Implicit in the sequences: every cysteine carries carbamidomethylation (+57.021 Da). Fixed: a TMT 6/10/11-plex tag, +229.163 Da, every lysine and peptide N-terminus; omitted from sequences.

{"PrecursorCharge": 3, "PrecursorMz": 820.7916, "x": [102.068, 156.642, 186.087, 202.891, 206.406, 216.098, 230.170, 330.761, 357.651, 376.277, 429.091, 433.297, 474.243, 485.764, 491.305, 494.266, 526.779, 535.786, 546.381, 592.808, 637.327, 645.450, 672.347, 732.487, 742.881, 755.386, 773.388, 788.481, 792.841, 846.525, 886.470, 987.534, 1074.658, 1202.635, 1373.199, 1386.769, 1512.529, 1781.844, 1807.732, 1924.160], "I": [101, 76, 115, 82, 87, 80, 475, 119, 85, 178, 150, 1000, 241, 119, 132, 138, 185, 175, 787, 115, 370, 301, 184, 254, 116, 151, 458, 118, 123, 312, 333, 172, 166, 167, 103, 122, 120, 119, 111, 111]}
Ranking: {"DEPTTLTTNALDLNSVLGK": "99%"}
Mods: only the fixed ones
Molecular formula: C101[13C]8H184N24[15N]2O37
Monoisotopic mass: 2459.3525 Da
Share of listed intensity explained: 58%
Bond coverage: 10 of 18
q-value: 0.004
Observed mass: 2459.353 Da
Cleavage: one end was not made by the enzyme
Peak annotations: 433.297 -> y(2) | 546.381 -> y(3) | 230.170 -> cleaved tag | 773.388 -> b(5) | 886.470 -> b(6) | 846.525 -> y(6) | 645.450 -> y(4) | 732.487 -> y(5) | 474.243 -> b(2) | 672.347 -> b(4) | 376.277 -> y(1) | 755.386 -> b(5)-H2O | 186.087 -> int NA | 216.098 -> int TN

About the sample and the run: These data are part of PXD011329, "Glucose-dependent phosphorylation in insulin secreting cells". Sampled organism(s): Rattus norvegicus. The study asks how glucose stimulation changes protein phosphorylation and kinase activity over time in insulin-secreting rat beta-cells. INS-1E cells were exposed to high glucose (16.7 mM) or kept at low glucose (2.5 mM) for 5, 30 and 60 min. Samples were TMT10plex-multiplexed, so each run holds several conditions, and both phospho-enriched and non-enriched fractions were analysed. Recorded for this sample: strain: INS-1E; material: cell lysate; medium: Krebs-Ringer bicarbonate HEPES buffer; multiplexed conditions: high glucose 16.7 mM and low glucose 2.5 mM at 5, 30 and 60 min. Digest: trypsin. Instrument for these spectra: LTQ Orbitrap Elite.